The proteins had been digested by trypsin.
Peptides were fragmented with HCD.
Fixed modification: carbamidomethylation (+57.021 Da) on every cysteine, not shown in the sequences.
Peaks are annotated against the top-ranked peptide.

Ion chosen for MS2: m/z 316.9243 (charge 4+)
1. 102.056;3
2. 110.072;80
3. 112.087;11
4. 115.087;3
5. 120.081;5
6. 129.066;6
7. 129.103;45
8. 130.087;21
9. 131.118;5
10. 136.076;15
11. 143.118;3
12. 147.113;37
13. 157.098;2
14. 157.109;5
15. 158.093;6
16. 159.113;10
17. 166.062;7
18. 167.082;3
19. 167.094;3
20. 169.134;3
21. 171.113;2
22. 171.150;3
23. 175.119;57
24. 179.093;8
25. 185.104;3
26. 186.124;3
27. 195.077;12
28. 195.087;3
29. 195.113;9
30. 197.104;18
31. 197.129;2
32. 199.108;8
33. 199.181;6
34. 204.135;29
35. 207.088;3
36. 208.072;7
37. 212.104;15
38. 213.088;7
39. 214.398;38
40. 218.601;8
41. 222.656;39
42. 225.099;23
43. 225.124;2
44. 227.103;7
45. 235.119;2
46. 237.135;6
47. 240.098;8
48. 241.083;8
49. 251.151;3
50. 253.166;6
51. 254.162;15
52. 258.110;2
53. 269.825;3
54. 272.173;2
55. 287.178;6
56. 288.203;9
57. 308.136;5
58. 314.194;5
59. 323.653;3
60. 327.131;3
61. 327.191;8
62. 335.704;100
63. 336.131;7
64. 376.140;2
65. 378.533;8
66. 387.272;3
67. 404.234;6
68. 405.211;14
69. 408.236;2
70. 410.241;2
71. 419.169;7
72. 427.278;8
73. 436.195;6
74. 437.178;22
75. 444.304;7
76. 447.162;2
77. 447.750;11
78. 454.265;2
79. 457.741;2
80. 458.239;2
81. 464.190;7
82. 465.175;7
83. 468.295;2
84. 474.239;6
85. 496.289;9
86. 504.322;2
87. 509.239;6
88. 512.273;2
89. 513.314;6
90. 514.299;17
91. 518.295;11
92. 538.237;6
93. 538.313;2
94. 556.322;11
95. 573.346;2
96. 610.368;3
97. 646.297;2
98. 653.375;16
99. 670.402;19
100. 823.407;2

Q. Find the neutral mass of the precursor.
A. Taking the proton mass 1.00728 off the m/z and then multiplying by 4 gives 1263.668 Da.

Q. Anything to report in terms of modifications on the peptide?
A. No, none.

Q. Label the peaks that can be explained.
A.
175.119,y1 +R
444.304,y3 +LR
222.656,y3 2+
573.346,y4 +E
287.178,y4 2+
670.402,y5 +P
335.704,y5 2+
404.234,y6 2+ +H
269.825,y6 3+
447.750,y7 2+ +S
512.273,y8 2+ +E
157.109,y1-H2O
158.093,y1-NH3
314.194,y2-NH3
427.278,y3-NH3
556.322,y4-NH3
653.375,y5-NH3
327.191,y5-NH3 2+
225.124,b2-NH3
496.289,internal PELR
102.056,imm E
110.072,imm H
112.087,imm R-NH3

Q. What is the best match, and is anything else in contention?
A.
- IQESHPELRR [0.99]